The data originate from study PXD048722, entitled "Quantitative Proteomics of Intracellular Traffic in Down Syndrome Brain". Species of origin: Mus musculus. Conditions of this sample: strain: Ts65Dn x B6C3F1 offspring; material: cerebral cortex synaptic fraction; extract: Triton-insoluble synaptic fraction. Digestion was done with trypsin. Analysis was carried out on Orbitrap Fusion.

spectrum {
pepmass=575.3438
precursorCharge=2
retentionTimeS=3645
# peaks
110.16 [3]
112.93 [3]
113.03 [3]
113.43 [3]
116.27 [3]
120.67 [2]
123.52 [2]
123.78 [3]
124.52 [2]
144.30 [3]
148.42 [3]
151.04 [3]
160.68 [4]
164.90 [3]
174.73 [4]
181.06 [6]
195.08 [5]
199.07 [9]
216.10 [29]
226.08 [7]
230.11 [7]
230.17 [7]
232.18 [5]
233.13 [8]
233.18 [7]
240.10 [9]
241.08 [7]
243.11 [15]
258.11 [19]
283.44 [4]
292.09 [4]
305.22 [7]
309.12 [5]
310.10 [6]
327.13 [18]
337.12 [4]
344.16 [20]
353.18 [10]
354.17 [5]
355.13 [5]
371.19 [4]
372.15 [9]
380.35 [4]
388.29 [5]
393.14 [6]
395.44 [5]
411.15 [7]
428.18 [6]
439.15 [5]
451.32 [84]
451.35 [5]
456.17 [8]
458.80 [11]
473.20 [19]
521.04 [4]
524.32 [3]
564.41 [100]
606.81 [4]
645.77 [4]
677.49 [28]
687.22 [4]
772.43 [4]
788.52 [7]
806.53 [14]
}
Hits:
* TNQEILK[+304.2071] [50%]
* TNQELLK[+304.2071] [50%]
I/L variants: identical fragment masses.
Observed mass: 1148.673 Da
Peak labels for the first candidate: b2-NH3 at 199.07; b2 at 216.10; int. QE-CO at 230.11; int. QE-H2O at 240.10; int. NQ at 243.11; int. QE at 258.11; tag ion at 305.22; b3-NH3 at 327.13; b3 at 344.16; int. QEI-H2O at 353.18; int. QEI at 371.19; int. NQE at 372.15; y1 at 451.32; b4-NH3 at 456.17; y5-H2O²⁺ at 458.80; b4 at 473.20; y2 at 564.41; y3 at 677.49; y4-H2O at 788.52; y4 at 806.53